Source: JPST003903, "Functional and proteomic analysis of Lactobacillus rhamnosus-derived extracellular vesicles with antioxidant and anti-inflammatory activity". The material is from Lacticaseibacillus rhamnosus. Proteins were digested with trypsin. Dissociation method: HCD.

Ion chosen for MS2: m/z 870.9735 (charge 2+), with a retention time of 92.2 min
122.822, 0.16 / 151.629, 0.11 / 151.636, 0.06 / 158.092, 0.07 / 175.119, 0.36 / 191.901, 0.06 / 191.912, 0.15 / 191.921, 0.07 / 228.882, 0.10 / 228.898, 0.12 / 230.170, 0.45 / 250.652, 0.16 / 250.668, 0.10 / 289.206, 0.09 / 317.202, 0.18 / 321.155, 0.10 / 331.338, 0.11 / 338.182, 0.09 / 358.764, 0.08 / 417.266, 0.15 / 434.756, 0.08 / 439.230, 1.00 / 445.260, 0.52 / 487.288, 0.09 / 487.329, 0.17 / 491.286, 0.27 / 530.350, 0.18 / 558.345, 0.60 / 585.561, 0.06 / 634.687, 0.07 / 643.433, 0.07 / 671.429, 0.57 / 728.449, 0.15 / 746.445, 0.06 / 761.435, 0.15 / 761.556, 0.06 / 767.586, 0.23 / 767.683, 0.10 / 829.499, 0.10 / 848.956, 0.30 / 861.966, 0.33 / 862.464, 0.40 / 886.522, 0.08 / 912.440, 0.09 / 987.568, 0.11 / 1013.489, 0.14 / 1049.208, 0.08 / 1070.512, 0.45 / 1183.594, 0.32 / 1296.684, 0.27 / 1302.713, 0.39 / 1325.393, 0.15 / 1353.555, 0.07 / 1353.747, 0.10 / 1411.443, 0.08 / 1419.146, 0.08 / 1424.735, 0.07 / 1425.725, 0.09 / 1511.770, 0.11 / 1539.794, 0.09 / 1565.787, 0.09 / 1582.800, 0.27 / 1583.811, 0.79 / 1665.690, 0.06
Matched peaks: [(175.119, "y1 +R"), (338.182, "y2 +Y"), (439.230, "y3 +T"), (912.440, "y8"), (1013.489, "y9 +T"), (1070.512, "y10 +G"), (1183.594, "y11 +I"), (1296.684, "y12 +I"), (1424.735, "y13 +Q"), (317.202, "b1 +[TMT6plex]-S"), (445.260, "b2 +Q"), (558.345, "b3 +I"), (671.429, "b4 +I"), (728.449, "b5 +G"), (829.499, "b6 +T"), (886.522, "b7 +G"), (987.568, "b8 +T"), (1302.713, "b11 +SLD"), (158.092, "y1-NH3"), (321.155, "y2-NH3"), (289.206, "a1"), (417.266, "a2"), (530.350, "a3"), (643.433, "a4"), (861.966, "precursor-H2O²⁺"), (862.464, "precursor-NH3²⁺"), (230.170, "tag ion")]
Peptide candidates:
  [TMT6plex]-SQIIGTGTSLDTYR [99%]
Mods: a TMT 6/10/11-plex tag on the N-terminus
Calculated mass: 1739.9257 Da
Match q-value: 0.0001
Stretches of unproven order: S9-D11